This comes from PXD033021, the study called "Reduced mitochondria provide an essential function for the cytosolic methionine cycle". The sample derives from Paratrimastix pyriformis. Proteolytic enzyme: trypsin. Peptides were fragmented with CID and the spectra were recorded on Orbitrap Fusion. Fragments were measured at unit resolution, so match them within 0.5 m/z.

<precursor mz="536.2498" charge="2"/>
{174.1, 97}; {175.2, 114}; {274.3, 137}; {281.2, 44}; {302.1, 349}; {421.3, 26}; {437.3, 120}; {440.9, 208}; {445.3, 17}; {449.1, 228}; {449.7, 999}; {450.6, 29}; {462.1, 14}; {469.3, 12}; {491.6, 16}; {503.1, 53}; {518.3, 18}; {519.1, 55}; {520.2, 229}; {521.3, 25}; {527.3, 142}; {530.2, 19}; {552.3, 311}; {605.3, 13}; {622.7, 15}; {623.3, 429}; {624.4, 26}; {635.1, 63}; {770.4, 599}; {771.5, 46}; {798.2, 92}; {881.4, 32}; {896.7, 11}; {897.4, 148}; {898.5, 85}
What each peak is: 174.1 -> b1, 175.2 -> y1, 274.3 -> y2, 302.1 -> b2, 421.3 -> a3, 437.3 -> y3, 440.9 -> y7-18^2, 449.1 -> b3, 449.7 -> y7^2, 503.1 -> b4-17, 520.2 -> b4, 521.3 -> b4 13C, 527.3 -> parent-18^2, 552.3 -> y4, 605.3 -> y5-18, 623.3 -> y5, 624.4 -> y5 13C, 635.1 -> b5, 770.4 -> y6, 771.5 -> y6 13C, 798.2 -> b6, 881.4 -> y7-17, 897.4 -> b7, 898.5 -> y7
First choice: [Acetyl]-MQFADYVR
Confidence: almost certain, 99%
Could also be: none close
Chemical formula: C48H70N12O14S | Monoisotopic mass: 1070.4855 Da | Error: -0.4 ppm | Matched intensity: 95% | Cleavages seen: 7 of 7 | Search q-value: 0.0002